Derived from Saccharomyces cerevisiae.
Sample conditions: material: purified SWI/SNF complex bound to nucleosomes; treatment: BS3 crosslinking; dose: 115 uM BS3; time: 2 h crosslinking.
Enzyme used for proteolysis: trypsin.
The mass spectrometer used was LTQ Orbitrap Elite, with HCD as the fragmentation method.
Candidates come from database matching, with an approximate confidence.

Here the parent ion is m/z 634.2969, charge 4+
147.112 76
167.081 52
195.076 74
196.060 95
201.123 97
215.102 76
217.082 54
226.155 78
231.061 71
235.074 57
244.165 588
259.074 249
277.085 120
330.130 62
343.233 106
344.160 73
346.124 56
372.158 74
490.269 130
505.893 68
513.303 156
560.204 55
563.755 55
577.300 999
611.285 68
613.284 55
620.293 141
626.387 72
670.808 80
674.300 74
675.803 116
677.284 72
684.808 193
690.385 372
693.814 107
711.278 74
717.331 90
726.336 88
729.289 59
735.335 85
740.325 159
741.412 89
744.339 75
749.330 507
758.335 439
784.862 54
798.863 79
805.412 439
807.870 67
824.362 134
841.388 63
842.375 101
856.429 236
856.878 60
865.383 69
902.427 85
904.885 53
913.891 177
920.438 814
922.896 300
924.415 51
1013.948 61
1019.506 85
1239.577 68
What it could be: {"EM(ox)IDSHIKEASEEVDDLSM(ox)VPK": "99%"}
Chemical formula: C105H172N26O42S2
Calculated mass: 2533.1564 Da
Precursor error: +0.8 ppm
Cleavages seen: 13 of 21
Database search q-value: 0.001
Protein's organism: Saccharomyces cerevisiae
Precursor neutral mass: 2533.158 Da
Residues whose order the peaks leave open: E1-M2, I3-H6, K8-E12
Annotation: y1 +K = 147.112 | y2 +P = 244.165 | y3 +V = 343.233 | y4 +M(ox) = 490.269 | y5 +S = 577.300 | y6 +L = 690.385 | y7 +D = 805.412 | y8 +D = 920.438 | y9 +V = 1019.506 | b2 +EM(ox) = 277.085 | b6 = 729.289 | b7 +I = 842.375 | b12++ = 693.814 | b13++ +E = 758.335 | b13+++ = 505.893 | b14++ +V = 807.870 | b15++ +D = 865.383 | b16++ +D = 922.896 | y2-H2O = 226.155 | y5-CH4SO = 513.303 | y6-CH4SO = 626.387 | y7-CH4SO = 741.412 | y8-H2O = 902.427 | y12-NH3++ = 674.300 | b2-H2O = 259.074 | b3-H2O = 372.158 | b6-H2O = 711.278 | b7-H2O = 824.362 | b11-H2O = 1239.577 | b11-H2O++ = 620.293 | b12-H2O++ = 684.808 | b13-H2O++ = 749.330 | b14-H2O++ = 798.863 | b16-H2O++ = 913.891 | b18-H2O++ = 1013.948 | int LS = 201.123 | int VD = 215.102 | int SE = 217.082 | int DD = 231.061 | int SM(ox) = 235.074 | int VDD = 330.130 | int SEE = 346.124